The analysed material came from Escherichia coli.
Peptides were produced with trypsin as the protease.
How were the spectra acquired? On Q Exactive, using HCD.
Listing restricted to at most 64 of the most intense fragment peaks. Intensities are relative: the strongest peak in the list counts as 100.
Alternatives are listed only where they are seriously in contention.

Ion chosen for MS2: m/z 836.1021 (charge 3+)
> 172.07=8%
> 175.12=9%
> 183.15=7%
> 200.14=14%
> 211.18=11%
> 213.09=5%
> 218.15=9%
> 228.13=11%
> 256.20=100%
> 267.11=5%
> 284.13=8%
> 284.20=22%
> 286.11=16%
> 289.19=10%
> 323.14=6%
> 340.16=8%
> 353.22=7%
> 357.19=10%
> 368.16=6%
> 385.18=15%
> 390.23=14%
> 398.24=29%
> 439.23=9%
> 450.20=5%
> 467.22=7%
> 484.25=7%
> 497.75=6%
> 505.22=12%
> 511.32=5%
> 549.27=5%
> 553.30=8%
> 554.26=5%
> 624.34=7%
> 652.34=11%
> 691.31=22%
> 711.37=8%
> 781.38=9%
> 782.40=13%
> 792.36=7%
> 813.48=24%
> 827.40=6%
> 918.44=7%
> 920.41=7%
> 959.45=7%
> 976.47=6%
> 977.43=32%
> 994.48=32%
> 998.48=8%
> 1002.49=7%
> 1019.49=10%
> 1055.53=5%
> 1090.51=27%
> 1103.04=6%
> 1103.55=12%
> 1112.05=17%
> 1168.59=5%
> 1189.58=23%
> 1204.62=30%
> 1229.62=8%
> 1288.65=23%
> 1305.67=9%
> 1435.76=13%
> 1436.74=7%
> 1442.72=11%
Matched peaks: 218.15 (y2) | 289.19 (y3) | 390.23 (y4) | 553.30 (y5) | 711.37 (y7) | 782.40 (y8) | 994.48 (y10) | 497.75 (y10++) | 1204.62 (y12) | 1305.67 (y13) | 1442.72 (y14) | 998.48 (y19++) | 1112.05 (y21++) | 1168.59 (y22++) | 284.20 (b2) | 398.24 (b3) | 511.32 (b4) | 200.14 (y2-H2O) | 976.47 (y10-H2O) | 1103.04 (y21-H2O++) | 256.20 (a2) | 213.09 (int. PD) | 228.13 (int. IN) | 267.11 (int. HE) | 284.13 (int. PDA) | 368.16 (int. EHT) | 1103.55 (y21-H2O++ isotope)
Candidate peptides:
1) (cam)-IINITSVHEHTPLPDASAYTAAK 85%
PTMs: carbamidomethylation on the N-terminus
Molecular formula: C111H176N30O36
Bonds covered: 14 of 22
Protein's organism: Escherichia coli
Measured neutral mass: 2505.284 Da